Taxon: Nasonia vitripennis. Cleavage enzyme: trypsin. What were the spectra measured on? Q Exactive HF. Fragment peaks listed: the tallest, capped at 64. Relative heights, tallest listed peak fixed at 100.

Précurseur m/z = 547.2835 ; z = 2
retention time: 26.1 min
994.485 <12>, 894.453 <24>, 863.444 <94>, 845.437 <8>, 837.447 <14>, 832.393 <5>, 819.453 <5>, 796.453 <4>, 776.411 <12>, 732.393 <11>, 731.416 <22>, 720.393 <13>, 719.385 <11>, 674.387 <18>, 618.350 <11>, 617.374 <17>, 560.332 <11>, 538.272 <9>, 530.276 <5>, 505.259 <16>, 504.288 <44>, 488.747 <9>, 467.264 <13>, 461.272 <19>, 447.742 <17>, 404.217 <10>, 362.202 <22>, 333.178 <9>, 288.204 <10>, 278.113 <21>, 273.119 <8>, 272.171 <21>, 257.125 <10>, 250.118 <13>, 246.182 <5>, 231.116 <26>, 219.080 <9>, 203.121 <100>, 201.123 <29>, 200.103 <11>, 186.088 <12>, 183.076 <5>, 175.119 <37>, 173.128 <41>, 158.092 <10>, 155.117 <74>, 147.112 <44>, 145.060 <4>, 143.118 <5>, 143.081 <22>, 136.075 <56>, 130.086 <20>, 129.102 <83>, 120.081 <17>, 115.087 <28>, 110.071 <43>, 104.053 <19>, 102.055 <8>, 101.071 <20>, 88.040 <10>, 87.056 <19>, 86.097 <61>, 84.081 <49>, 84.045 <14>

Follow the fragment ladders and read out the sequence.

Neutral mass 1092.552 Da (precursor m/z 547.2835, 2+).

From a start of water plus a proton (19.018), the y ions read from the C-terminal end:
y1 147.112: +128.094 = K
y? 333.178: +186.066 = a mass that would fit W, or A + D, or E + G
y? 404.217: +71.039 = A
y? 505.259: +101.042 = T
y? 618.350: +113.091 = L/I
y? 719.385: +101.035 = T
y? 776.411: +57.026 = G
y? 863.444: +87.033 = S
y? 994.485: +131.041 = M
End of the y ladder to MH+: 99.07 = V

These steps get as far as VMSGTLTA[186.066]K, leaving the gaps open. I and L are not distinguished.

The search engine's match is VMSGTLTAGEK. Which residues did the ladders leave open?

Gap 186.066 -> GE (186.064)
Its calculated mass is 1092.549 Da, and the precursor gives 1092.552.

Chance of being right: 0.99
Annotation: Imm-E-H2O at 84.045, Imm-K-NH3 at 84.081, Imm-L/I at 86.097, Imm-E at 102.055, Imm-M at 104.053, y1-H2O at 129.102, y1-NH3 at 130.086, y1 at 147.112, a2 at 203.121, b2 at 231.116, y3 at 333.178, y4 at 404.217, y10-H2O++ at 488.747, y5 at 505.259, p-H2O++ at 538.272, y6 at 618.350, y7 at 719.385, y8 at 776.411, y9-H2O at 845.437, y9 at 863.444, y10 at 994.485